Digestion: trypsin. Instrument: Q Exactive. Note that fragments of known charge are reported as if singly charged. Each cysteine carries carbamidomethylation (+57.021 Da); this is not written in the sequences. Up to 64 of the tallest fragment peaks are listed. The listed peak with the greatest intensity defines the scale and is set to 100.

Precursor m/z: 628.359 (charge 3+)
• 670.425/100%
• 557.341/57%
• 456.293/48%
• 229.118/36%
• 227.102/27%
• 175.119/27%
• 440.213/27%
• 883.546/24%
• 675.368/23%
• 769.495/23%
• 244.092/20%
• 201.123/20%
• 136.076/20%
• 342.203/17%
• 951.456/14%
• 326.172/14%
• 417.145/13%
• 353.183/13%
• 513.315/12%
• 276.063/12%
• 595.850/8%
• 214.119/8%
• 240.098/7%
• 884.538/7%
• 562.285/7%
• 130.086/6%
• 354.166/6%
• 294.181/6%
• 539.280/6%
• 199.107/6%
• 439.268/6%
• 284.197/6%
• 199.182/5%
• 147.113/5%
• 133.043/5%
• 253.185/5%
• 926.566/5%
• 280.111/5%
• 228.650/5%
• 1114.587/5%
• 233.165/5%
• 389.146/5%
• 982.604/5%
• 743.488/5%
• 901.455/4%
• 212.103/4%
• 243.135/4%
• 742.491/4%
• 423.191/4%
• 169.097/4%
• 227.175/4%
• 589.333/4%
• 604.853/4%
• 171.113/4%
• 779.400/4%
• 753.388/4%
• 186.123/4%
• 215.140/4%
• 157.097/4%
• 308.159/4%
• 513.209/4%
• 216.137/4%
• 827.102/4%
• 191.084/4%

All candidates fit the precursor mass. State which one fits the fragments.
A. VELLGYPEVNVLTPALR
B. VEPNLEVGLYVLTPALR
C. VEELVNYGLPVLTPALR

The answer is A.

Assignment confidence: firm, 99%
Fragment matches: Y immonium at 136.076, internal PA at 169.097, internal LG at 171.113, y1 at 175.119, internal VN-CO at 186.123, internal TP at 199.107, internal LL-CO at 199.182, a2 at 201.123, internal VN at 214.119, internal LT at 215.140, internal PE at 227.102, internal LL at 227.175, y4^2 at 228.650, b2 at 229.118, internal EL at 243.135, internal LLG at 284.197, internal PEV-H2O at 308.159, internal PEV at 326.172, b3 at 342.203, y4-NH3 at 439.268, internal PEVN at 440.213, y4 at 456.293, internal PEVNV at 539.280, y5 at 557.341, y11-H2O^2 at 595.850, y11^2 at 604.853, y6 at 670.425, b6 at 675.368, y7 at 769.495, y9 at 982.604, b10 at 1114.587